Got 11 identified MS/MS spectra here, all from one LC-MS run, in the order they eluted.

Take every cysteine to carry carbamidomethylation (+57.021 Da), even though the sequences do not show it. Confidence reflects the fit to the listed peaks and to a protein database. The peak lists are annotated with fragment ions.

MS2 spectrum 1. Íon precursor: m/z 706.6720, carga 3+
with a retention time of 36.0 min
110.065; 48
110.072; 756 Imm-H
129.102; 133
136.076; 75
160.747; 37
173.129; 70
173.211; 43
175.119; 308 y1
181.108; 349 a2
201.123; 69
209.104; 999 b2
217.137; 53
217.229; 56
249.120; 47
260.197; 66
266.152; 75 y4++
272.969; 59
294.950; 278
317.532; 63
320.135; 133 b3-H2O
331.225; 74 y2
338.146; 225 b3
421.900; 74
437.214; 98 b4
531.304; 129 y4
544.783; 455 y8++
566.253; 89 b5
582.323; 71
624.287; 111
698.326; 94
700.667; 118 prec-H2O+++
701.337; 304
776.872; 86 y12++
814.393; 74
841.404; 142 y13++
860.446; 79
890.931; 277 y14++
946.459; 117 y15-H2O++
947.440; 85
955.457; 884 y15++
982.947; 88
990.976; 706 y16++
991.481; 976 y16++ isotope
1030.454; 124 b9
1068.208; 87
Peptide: HAEVEFTTDWQKDAERR (prob. 0.99)
Calculated mass: 2116.9926 Da; Bonds covered: 9 of 16; Taxon: Homo sapiens

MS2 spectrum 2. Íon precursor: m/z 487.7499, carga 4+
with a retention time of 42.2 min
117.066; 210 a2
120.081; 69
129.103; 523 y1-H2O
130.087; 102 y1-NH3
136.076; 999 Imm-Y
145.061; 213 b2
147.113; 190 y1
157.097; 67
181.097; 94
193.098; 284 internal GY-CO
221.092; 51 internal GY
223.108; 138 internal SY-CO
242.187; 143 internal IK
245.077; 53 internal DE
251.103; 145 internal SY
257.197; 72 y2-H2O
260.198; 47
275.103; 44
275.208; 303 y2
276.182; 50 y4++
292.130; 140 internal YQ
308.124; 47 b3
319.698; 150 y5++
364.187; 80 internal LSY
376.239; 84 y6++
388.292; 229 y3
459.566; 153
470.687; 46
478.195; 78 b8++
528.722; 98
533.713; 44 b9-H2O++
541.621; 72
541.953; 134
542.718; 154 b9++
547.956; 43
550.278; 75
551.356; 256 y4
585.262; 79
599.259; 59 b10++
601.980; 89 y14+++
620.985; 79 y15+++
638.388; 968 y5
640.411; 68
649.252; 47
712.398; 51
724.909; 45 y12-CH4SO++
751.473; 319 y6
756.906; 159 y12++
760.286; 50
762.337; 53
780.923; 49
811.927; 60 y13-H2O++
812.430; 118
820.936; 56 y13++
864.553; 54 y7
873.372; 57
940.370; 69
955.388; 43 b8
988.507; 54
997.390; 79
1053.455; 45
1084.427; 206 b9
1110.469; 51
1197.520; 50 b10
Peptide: SGYQM[Oxidation]EKDELLSYIKK (prob. 0.99)
Calculated mass: 1946.9659 Da; Bonds covered: 12 of 15; Taxon: Homo sapiens

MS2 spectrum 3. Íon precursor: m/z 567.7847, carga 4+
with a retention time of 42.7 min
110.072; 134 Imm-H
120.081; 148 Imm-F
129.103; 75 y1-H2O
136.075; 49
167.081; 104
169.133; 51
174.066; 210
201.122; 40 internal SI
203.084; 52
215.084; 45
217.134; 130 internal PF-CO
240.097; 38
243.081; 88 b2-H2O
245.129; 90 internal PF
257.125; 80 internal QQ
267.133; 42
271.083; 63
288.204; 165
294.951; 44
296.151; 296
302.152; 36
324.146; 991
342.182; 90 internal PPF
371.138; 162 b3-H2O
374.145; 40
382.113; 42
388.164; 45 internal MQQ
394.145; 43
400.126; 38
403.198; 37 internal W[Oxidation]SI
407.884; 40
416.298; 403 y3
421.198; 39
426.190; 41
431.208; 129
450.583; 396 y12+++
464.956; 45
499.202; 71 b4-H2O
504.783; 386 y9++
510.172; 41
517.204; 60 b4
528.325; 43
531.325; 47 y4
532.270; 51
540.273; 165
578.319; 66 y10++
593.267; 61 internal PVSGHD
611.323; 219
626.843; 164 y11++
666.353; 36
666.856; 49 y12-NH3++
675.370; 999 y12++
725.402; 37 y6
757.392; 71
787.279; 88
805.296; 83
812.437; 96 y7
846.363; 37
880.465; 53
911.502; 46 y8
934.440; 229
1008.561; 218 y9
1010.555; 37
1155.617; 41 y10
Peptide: EMQQW[Oxidation]SIPPFPVSGHDIRK (prob. 0.85); or EM[Oxidation]QQWSIPPFPVSGHDIRK (prob. 0.10)
The fragments leave the site open.
Calculated mass: 2267.1157 Da; Bonds covered: 10 of 18; Taxon: Homo sapiens

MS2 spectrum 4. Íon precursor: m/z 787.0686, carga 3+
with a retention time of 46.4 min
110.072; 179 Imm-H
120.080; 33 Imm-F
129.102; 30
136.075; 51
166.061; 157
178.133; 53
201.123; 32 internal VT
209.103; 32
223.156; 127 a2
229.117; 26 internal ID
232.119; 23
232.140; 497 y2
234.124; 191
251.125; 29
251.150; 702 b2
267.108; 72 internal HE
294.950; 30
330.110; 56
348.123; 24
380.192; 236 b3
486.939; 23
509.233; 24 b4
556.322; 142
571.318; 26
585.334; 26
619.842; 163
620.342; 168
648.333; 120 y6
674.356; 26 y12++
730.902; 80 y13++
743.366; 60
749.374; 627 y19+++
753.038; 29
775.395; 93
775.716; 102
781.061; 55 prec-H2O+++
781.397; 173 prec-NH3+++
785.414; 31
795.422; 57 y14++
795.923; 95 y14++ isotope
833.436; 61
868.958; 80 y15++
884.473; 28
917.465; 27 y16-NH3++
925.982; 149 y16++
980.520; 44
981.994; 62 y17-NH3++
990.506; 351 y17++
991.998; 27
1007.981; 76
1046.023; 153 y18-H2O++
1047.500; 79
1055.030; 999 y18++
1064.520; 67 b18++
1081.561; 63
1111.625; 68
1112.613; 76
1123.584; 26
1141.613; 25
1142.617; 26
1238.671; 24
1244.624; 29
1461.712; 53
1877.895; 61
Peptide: LHEENFEITTLRIDVTTDGR (prob. 0.90)
Calculated mass: 2358.1816 Da; Bonds covered: 10 of 19; Taxon: Homo sapiens

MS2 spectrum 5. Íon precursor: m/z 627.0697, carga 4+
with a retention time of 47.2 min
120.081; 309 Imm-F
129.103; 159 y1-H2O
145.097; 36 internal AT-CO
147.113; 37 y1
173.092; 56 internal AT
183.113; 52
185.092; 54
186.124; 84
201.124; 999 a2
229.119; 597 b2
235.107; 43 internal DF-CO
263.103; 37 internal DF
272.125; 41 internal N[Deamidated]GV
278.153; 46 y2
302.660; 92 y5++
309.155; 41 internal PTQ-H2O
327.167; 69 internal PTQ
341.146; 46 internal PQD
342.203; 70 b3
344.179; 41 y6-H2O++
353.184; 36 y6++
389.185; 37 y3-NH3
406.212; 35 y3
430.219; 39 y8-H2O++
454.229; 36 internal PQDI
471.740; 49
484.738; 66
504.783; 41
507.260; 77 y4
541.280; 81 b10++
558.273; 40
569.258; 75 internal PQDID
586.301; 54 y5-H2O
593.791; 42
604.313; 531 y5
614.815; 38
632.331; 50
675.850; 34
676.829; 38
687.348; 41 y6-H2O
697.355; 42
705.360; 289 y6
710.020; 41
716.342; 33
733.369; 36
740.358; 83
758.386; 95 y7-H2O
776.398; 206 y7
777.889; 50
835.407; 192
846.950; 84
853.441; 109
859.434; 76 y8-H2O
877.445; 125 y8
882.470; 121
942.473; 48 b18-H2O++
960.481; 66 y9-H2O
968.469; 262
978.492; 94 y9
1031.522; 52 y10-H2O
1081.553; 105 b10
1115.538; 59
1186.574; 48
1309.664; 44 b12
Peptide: DLLN[Deamidated]GVKPQDIDFATTATPTQMK (prob. 0.90); or DLLNGVKPQ[Deamidated]DIDFATTATPTQMK (prob. 0.10)
The fragments leave the site open.
Calculated mass: 2504.2469 Da; Bonds covered: 13 of 22; Taxon: Homo sapiens

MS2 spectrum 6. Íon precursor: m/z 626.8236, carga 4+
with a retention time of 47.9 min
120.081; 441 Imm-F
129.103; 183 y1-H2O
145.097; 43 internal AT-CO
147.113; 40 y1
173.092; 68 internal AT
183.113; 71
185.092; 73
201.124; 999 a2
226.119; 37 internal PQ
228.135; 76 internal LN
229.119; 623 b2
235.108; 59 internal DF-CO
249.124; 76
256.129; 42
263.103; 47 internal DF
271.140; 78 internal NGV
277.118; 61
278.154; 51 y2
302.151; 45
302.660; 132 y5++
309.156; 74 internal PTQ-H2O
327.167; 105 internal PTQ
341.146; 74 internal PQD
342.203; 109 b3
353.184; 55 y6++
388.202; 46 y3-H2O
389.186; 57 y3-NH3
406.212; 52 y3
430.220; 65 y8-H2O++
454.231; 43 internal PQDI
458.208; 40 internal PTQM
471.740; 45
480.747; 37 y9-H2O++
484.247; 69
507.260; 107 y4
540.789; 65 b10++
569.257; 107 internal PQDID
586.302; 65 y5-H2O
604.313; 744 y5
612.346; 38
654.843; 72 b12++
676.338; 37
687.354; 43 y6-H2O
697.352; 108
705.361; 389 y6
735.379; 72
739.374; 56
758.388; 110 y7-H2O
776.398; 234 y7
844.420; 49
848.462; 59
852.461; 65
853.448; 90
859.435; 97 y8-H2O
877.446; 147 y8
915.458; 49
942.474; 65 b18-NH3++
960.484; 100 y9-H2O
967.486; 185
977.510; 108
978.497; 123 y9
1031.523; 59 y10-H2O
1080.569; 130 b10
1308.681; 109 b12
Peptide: DLLNGVKPQDIDFATTATPTQMK (prob. 0.99)
Calculated mass: 2503.2628 Da; Bonds covered: 13 of 22; Taxon: Homo sapiens

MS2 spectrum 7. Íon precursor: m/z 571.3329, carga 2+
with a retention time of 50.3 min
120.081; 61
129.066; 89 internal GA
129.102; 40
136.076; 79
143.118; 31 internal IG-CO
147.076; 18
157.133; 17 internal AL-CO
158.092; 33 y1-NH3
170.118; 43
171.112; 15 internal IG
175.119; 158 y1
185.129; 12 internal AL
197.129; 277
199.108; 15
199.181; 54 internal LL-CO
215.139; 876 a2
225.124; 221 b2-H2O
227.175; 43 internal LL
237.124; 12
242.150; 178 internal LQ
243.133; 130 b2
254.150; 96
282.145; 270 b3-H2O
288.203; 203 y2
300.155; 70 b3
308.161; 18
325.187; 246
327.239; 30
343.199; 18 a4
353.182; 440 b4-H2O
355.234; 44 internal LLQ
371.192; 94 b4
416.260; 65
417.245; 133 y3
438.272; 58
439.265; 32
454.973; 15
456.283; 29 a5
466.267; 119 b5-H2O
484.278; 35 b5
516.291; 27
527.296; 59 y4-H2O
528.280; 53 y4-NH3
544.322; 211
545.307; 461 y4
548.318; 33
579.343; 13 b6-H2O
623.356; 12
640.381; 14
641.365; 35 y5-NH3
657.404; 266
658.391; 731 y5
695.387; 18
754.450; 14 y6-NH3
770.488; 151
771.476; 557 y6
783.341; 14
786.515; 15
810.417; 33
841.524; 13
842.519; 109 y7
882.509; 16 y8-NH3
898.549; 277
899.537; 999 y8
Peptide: EIGALLQQ[Deamidated]LR (prob. 0.85); or EIGALLQ[Deamidated]QLR (prob. 0.15)
The fragments leave the site open.
Calculated mass: 1140.6503 Da; Bonds covered: 8 of 9; Taxon: Homo sapiens

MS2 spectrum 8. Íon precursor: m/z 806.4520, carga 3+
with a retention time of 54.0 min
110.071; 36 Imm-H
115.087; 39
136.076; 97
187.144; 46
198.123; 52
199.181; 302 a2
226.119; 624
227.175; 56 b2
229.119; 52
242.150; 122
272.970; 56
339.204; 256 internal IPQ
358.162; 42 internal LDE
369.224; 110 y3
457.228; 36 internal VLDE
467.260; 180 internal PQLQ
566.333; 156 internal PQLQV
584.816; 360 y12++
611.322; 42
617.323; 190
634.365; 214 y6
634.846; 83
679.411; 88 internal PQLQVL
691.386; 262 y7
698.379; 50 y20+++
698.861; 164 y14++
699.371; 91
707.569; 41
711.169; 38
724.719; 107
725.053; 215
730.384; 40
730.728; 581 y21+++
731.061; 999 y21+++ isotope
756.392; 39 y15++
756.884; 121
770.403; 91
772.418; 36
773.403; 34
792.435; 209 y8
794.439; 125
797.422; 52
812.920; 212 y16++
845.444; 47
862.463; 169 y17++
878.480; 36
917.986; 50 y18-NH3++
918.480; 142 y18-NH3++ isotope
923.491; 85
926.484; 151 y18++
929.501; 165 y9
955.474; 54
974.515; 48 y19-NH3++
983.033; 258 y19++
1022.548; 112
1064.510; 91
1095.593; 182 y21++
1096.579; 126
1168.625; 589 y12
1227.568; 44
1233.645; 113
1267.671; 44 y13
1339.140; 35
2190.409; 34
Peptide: LIPQLQVLDEVPAAHTGPPAPPR picked at isotope +1 (prob. 0.90)
Calculated mass: 2415.3274 Da; Bonds covered: 15 of 22; Taxon: Homo sapiens

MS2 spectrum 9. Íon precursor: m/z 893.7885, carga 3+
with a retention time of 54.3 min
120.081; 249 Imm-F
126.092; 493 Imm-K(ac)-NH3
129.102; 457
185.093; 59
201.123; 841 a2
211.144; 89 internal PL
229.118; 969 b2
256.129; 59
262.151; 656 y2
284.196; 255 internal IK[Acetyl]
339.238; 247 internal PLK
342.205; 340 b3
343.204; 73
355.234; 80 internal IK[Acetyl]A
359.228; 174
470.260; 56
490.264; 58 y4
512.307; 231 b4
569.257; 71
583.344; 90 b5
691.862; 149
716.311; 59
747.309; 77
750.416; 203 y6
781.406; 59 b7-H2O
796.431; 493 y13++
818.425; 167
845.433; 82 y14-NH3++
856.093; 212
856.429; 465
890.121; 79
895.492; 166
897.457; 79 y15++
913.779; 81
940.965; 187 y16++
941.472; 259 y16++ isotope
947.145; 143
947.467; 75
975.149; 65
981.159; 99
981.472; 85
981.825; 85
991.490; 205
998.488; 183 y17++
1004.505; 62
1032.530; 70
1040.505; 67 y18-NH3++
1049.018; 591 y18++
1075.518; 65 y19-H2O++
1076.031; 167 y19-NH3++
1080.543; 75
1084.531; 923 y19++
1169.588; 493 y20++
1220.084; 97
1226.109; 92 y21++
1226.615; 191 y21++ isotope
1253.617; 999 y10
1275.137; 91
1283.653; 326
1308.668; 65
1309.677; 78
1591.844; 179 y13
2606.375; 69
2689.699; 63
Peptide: DLIK[Acetyl]ATDSSDPLKPYQDFIIDSR (prob. 0.98)
Calculated mass: 2678.3439 Da; Bonds covered: 12 of 22; Taxon: Homo sapiens

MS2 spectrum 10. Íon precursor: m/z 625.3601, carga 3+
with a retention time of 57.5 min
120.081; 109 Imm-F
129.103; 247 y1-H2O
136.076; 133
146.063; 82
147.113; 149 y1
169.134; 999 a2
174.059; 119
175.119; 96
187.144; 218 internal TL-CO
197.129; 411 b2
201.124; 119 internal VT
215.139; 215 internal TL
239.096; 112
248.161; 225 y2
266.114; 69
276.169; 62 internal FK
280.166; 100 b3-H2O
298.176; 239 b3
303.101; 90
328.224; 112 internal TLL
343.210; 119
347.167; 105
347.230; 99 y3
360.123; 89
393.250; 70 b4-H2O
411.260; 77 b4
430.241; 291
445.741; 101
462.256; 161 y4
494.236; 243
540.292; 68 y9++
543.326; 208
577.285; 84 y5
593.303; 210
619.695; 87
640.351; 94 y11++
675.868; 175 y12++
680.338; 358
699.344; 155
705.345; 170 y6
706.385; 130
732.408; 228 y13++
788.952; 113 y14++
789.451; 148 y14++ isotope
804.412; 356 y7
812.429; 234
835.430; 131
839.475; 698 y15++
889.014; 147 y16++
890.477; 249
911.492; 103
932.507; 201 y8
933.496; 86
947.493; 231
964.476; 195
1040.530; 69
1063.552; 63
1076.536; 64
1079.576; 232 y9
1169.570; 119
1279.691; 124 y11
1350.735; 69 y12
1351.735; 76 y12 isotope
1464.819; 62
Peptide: PVTLLASLFKVQDDVTK (prob. 0.99)
Calculated mass: 1873.0561 Da; Bonds covered: 15 of 16; Taxon: Homo sapiens
Apparently also in the isolation window: DRLGEQLVEEYLSPAR (3+), giving y1 175.119, y3 343.210, y4 430.241, y5 543.326, b6 699.344, y6 706.385, b7 812.429, y7 835.430, b8 911.492, y8 964.476

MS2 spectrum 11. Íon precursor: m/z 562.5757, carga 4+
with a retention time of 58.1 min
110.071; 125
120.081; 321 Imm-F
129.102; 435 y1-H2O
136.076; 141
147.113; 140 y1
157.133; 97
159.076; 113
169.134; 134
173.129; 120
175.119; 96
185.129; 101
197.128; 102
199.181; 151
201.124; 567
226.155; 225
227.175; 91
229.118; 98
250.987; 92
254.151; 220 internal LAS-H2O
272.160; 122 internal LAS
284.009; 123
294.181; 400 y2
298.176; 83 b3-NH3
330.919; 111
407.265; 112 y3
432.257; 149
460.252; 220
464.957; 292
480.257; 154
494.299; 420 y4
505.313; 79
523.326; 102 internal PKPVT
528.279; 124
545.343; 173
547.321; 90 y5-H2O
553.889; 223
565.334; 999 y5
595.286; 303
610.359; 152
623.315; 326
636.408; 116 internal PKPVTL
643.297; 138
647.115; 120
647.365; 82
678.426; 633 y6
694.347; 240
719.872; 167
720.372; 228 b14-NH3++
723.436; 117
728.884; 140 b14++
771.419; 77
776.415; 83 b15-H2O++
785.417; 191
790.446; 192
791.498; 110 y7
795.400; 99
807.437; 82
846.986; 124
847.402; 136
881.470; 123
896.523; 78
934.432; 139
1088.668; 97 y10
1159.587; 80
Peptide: VSKNVDGFSPKPVTLLASLFK (prob. 0.90)
Calculated mass: 2246.2675 Da; Bonds covered: 8 of 20; Taxon: Homo sapiens

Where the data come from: The sample comes from Homo sapiens. The peptides come from proteins digested with trypsin. Fragmentation technique: HCD.